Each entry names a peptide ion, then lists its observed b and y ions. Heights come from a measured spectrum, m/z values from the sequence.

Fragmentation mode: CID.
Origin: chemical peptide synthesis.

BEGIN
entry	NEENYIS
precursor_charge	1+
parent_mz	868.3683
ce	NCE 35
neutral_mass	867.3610
Peak;Product m/z;relative abundance (%);label
1;373.135;5;b(3)
2;487.178;7;b(4)
3;496.240;2;y(4)
4;625.283;2;y(5)
5;650.242;69;b(5)
6;763.326;100;b(6)
END

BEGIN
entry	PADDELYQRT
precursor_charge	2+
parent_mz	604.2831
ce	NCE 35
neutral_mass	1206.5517
Peak;Product m/z;relative abundance (%);label
1;276.167;12;y(2)
2;284.124;18;b(3)
3;399.151;41;b(4)
4;404.225;28;y(3)
5;405.211;4;y(6)(2+)
6;528.194;16;b(5)
7;544.754;100;b(9)(2+)
8;567.289;67;y(4)
9;641.278;16;b(6)
10;680.373;42;y(5)
11;804.341;7;b(7)
12;809.415;38;y(6)
13;924.442;17;y(7)
14;932.400;6;b(8)
15;1039.469;45;y(8)
16;1110.506;19;y(9)
END

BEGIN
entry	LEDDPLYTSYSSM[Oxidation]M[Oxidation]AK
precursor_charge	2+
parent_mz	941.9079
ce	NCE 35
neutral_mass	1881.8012
Peak;Product m/z;relative abundance (%);label
1;358.161;2;b(3)
2;365.185;2;y(3)
3;473.188;18;b(4)
4;512.221;4;y(4)
5;570.241;3;b(5)
6;599.253;12;y(5)
7;657.291;1;y(11)(2+)
8;683.325;24;b(6)
9;686.285;34;y(6)
10;705.818;17;y(12)(2+)
11;763.331;7;y(13)(2+)
12;820.845;9;y(14)(2+)
13;846.388;70;b(7)
14;849.348;26;y(7)
15;885.366;3;y(15)(2+)
16;936.380;3;y(8)
17;947.436;2;b(8)
18;1034.468;10;b(9)
19;1037.428;100;y(9)
20;1197.531;14;b(10)
21;1200.491;43;y(10)
22;1284.563;6;b(11)
23;1313.575;6;y(11)
24;1371.595;1;b(12)
25;1410.628;45;y(12)
26;1518.630;2;b(13)
27;1525.655;3;y(13)
28;1640.682;3;y(14)
29;1736.703;3;b(15)
END

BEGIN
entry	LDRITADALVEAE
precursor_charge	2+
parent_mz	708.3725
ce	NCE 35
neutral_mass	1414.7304
Peak;Product m/z;relative abundance (%);label
1;219.098;8;y(2)
2;229.118;12;b(2)
3;348.140;17;y(3)
4;385.219;3;b(3)
5;428.730;3;b(8)(2+)
6;447.209;17;y(4)
7;485.272;10;b(9)(2+)
8;498.303;7;b(4)
9;534.806;17;b(10)(2+)
10;560.293;17;y(5)
11;594.317;4;y(11)(2+)
12;599.351;74;b(5)
13;631.330;9;y(6)
14;634.846;70;b(12)(2+)
15;651.830;25;y(12)(2+)
16;670.388;17;b(6)
17;746.357;6;y(7)
18;785.415;13;b(7)
19;817.394;9;y(8)
20;856.452;25;b(8)
21;918.441;4;y(9)
22;969.536;51;b(9)
23;1031.526;2;y(10)
24;1068.605;100;b(10)
25;1187.627;10;y(11)
26;1197.647;33;b(11)
27;1268.684;4;b(12)
END

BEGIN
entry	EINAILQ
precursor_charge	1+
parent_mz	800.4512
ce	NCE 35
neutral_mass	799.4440
Peak;Product m/z;relative abundance (%);label
1;260.160;1;y(2)
2;357.177;5;b(3)
3;373.245;3;y(3)
4;428.214;44;b(4)
5;444.282;2;y(4)
6;541.298;100;b(5)
7;558.325;6;y(5)
8;654.382;87;b(6)
9;671.409;2;y(6)
END

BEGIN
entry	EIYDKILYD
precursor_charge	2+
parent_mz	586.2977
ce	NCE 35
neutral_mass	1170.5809
Peak;Product m/z;relative abundance (%);label
1;243.134;14;b(2)
2;297.108;100;y(2)
3;326.189;2;y(5)(2+)
4;406.197;4;b(3)
5;410.192;18;y(3)
6;438.247;4;b(7)(2+)
7;465.234;44;y(7)(2+)
8;519.779;68;b(8)(2+)
9;521.224;24;b(4)
10;521.776;8;y(8)(2+)
11;523.276;18;y(4)
12;649.319;6;b(5)
13;651.371;16;y(5)
14;762.403;8;b(6)
15;766.398;34;y(6)
16;875.487;40;b(7)
17;929.461;52;y(7)
18;1038.551;12;b(8)
END

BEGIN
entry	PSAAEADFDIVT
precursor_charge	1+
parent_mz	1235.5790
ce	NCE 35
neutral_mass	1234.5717
Peak;Product m/z;relative abundance (%);label
1;456.209;6;b(5)
2;527.246;8;b(6)
3;642.273;23;b(7)
4;789.341;12;b(8)
5;904.368;50;b(9)
6;909.420;1;y(8)
7;1017.452;67;b(10)
8;1116.521;100;b(11)
END

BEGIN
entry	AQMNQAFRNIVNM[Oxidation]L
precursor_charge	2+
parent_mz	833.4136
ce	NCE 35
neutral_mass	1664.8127
Peak;Product m/z;relative abundance (%);label
1;279.137;9;y(2)
2;393.180;33;y(3)
3;445.186;3;b(4)
4;474.229;3;b(8)(2+)
5;492.249;17;y(4)
6;531.251;1;b(9)(2+)
7;573.245;4;b(5)
8;587.793;6;b(10)(2+)
9;605.333;5;y(5)
10;637.327;4;b(11)(2+)
11;644.282;7;b(6)
12;668.346;5;y(11)(2+)
13;694.349;9;b(12)(2+)
14;719.376;12;y(6)
15;733.866;11;y(12)(2+)
16;767.866;100;b(13)(2+)
17;791.350;9;b(7)
18;797.895;7;y(13)(2+)
19;875.477;17;y(7)
20;947.452;17;b(8)
21;1022.545;11;y(8)
22;1061.495;8;b(9)
23;1093.582;9;y(9)
24;1174.579;47;b(10)
25;1221.641;3;y(10)
26;1273.647;83;b(11)
27;1335.684;3;y(11)
28;1387.690;21;b(12)
29;1466.724;1;y(12)
END

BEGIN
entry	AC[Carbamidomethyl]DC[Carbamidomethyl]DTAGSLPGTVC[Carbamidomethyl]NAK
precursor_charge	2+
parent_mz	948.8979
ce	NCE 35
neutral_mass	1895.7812
Peak;Product m/z;relative abundance (%);label
1;492.223;8;y(4)
2;591.292;4;y(5)
3;622.160;3;b(5)
4;692.340;2;y(6)
5;723.207;4;b(6)
6;749.361;4;y(7)
7;775.851;7;y(15)(2+)
8;794.244;10;b(7)
9;833.364;4;y(16)(2+)
10;846.414;100;y(8)
11;851.266;4;b(8)
12;913.379;3;y(17)(2+)
13;938.298;3;b(9)
14;959.498;10;y(9)
15;1046.530;4;y(10)
16;1051.382;32;b(10)
17;1103.551;19;y(11)
18;1174.589;6;y(12)
19;1275.636;3;y(13)
20;1306.504;1;b(13)
21;1405.572;5;b(14)
22;1565.603;1;b(15)
23;1679.646;1;b(16)
24;1750.683;1;b(17)
END

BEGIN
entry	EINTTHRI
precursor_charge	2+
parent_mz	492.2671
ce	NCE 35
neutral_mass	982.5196
Peak;Product m/z;relative abundance (%);label
1;243.134;14;b(2)
2;288.203;27;y(2)
3;314.182;3;y(5)(2+)
4;348.669;2;b(6)(2+)
5;357.177;7;b(3)
6;371.204;88;y(6)(2+)
7;425.262;53;y(3)
8;426.720;100;b(7)(2+)
9;427.746;64;y(7)(2+)
10;458.225;8;b(4)
11;526.310;53;y(4)
12;627.357;33;y(5)
13;696.331;8;b(6)
14;741.400;79;y(6)
15;852.432;2;b(7)
16;854.484;2;y(7)
END

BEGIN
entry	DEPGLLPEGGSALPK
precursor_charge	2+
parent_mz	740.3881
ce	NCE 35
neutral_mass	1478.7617
Peak;Product m/z;relative abundance (%);label
1;244.166;4;y(2)
2;357.250;2;y(3)
3;399.151;2;b(4)
4;484.774;2;y(10)(2+)
5;512.235;15;b(5)
6;572.340;2;y(6)
7;625.319;42;b(6)
8;629.362;4;y(7)
9;682.875;33;y(14)(2+)
10;722.372;27;b(7)
11;851.415;2;b(8)
12;855.457;100;y(9)
13;968.541;35;y(10)
14;1123.527;2;b(12)
15;1235.699;4;y(13)
16;1236.611;10;b(13)
17;1333.663;4;b(14)
END

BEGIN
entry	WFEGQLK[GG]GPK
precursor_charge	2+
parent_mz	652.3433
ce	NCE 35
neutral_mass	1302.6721
Peak;Product m/z;relative abundance (%);label
1;244.166;20;y(2)
2;301.187;39;y(3)
3;334.155;22;b(2)
4;463.198;17;b(3)
5;485.769;9;y(8)(2+)
6;502.253;2;b(7)(2+)
7;520.219;4;b(4)
8;530.764;1;b(8)(2+)
9;543.325;22;y(4)
10;559.304;19;y(9)(2+)
11;579.291;2;b(9)(2+)
12;656.409;3;y(5)
13;761.362;6;b(6)
14;784.468;10;y(6)
15;841.489;63;y(7)
16;970.532;100;y(8)
17;1003.500;26;b(7)
18;1060.521;4;b(8)
19;1117.600;9;y(9)
20;1157.574;2;b(9)
END

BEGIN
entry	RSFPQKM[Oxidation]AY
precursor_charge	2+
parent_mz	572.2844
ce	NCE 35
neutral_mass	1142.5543
Peak;Product m/z;relative abundance (%);label
1;253.118;3;y(2)
2;391.209;55;b(3)
3;400.154;21;y(3)
4;446.229;21;b(7)(2+)
5;481.747;48;b(8)(2+)
6;488.262;3;b(4)
7;528.249;14;y(4)
8;616.320;41;b(5)
9;744.415;100;b(6)
10;753.360;21;y(6)
11;891.451;3;b(7)
END

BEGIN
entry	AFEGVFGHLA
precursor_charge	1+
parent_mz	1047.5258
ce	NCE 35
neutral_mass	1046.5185
Peak;Product m/z;relative abundance (%);label
1;340.198;4;y(3)
2;397.219;2;y(4)
3;544.288;7;y(5)
4;643.356;1;y(6)
5;700.378;8;y(7)
6;708.335;3;b(7)
7;829.420;8;y(8)
8;845.394;51;b(8)
9;958.478;100;b(9)
10;976.489;3;y(9)
END